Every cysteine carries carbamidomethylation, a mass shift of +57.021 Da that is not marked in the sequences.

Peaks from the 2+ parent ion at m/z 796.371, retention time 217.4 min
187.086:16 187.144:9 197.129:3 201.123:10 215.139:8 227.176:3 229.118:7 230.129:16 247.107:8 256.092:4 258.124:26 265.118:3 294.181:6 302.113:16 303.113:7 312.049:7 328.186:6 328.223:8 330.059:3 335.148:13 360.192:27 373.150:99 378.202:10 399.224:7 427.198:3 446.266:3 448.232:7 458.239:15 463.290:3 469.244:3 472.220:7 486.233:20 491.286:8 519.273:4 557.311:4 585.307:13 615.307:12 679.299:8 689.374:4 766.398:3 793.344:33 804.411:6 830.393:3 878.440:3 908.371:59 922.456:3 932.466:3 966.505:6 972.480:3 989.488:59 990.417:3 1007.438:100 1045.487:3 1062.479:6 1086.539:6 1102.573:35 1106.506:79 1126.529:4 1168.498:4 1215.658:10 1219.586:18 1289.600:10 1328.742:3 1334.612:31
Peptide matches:
1. AWDIVVDNCAICR | confident, 99%
PTMs: only the fixed ones
Formula: C67H106N20O21S2
Intensity explained: 63%
Cleavages seen: 10 of 12
Order not fixed by the main ion series: A1-W2, C12-R13
Fragment assignments:
187.086 16 unassigned
187.144 9 unassigned
197.129 3 unassigned
201.123 10 DI-CO internal
215.139 8 unassigned
227.176 3 unassigned
229.118 7 DI internal
230.129 16 a2
247.107 8 unassigned
256.092 4 unassigned
258.124 26 b2
265.118 3 unassigned
294.181 6 unassigned
302.113 16 WD internal
303.113 7 unassigned
312.049 7 unassigned
328.186 6 DIV internal
328.223 8 unassigned
330.059 3 unassigned
335.148 13 y2
360.192 27 unassigned
373.150 99 b3
378.202 10 unassigned
399.224 7 unassigned
427.198 3 unassigned
446.266 3 unassigned
448.232 7 y3
458.239 15 a4
463.290 3 unassigned
469.244 3 unassigned
472.220 7 unassigned
486.233 20 b4
491.286 8 unassigned
519.273 4 y4
557.311 4 a5
585.307 13 b5
615.307 12 unassigned
679.299 8 y5
689.374 4 unassigned
766.398 3 unassigned
793.344 33 y6
804.411 6 unassigned
830.393 3 unassigned
878.440 3 unassigned
908.371 59 y7
922.456 3 unassigned
932.466 3 unassigned
966.505 6 unassigned
972.480 3 unassigned
989.488 59 unassigned
990.417 3 y8-NH3
1007.438 100 y8
1045.487 3 unassigned
1062.479 6 unassigned
1086.539 6 unassigned
1102.573 35 unassigned
1106.506 79 y9
1126.529 4 unassigned
1168.498 4 unassigned
1215.658 10 unassigned
1219.586 18 y10
1289.600 10 unassigned
1328.742 3 unassigned
1334.612 31 y11

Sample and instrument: The sample was obtained from Homo sapiens. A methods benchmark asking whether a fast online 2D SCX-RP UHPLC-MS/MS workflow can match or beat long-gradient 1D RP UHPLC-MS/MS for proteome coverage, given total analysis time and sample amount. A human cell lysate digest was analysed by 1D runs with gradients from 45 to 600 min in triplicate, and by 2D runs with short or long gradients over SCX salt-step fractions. Sample conditions: material: cell lysate tryptic digest; method: 1D RP UHPLC-MS/MS, 480 min gradient. The fragmentation method was HCD.